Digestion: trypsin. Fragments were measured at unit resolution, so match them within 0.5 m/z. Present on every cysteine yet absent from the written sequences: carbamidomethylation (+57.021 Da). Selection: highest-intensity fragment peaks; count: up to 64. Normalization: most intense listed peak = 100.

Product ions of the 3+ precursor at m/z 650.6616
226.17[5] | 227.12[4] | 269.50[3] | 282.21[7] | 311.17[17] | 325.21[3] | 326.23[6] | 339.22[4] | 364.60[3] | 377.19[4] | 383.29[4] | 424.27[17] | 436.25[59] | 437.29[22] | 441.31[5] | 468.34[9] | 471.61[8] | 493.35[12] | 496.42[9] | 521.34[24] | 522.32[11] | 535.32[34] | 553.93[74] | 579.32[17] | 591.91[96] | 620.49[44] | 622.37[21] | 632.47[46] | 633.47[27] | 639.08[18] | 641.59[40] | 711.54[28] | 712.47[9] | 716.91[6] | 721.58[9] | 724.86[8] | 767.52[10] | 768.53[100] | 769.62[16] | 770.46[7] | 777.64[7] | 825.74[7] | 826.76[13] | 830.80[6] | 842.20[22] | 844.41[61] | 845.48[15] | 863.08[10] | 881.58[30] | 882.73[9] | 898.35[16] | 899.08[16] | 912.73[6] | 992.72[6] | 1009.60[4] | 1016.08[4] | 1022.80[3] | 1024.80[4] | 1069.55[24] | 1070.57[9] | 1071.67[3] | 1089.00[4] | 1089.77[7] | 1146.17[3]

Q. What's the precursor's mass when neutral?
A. The expression (m/z − 1.00728) × 3 evaluates to 1948.963 Da.

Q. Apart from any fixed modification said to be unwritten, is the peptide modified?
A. Yes, it is modified: a heavy SILAC label on K17.

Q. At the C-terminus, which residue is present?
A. Residue: lysine (K).

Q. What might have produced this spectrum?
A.
* DHVTLDYPQLGGEQELK(+8)	high, 99%

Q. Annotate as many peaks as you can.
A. y(8)²⁺ = 441.31, b(8)²⁺ = 471.61, y(9)-H2O²⁺ = 496.42, b(9)²⁺ = 535.32, y(10)²⁺ = 553.93, b(10)²⁺ = 591.91, b(11)²⁺ = 620.49, y(6) = 711.54, y(6)+i = 712.47, y(7) = 768.53, y(7)+i = 769.62, b(14)²⁺ = 777.64, b(15)²⁺ = 842.20, b(7) = 844.41, b(7)+i = 845.48, y(8) = 881.58, y(8)+i = 882.73, b(16)²⁺ = 898.35, y(9) = 1009.60, b(9) = 1069.55, b(9)+i = 1070.57

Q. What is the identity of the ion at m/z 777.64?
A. That peak, m/z 777.64, is b(14)²⁺: the first 14 residues (DHVTLDYPQLGGEQ), charge 2+.

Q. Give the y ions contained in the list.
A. y6, y7, y8, y9 and y10.

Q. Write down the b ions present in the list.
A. b7, b8, b9, b10, b11, b14, b15 and b16.

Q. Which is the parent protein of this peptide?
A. cysteine desulfurase (NWMN_1524, A0A0H3KD37), residues 215 to 231.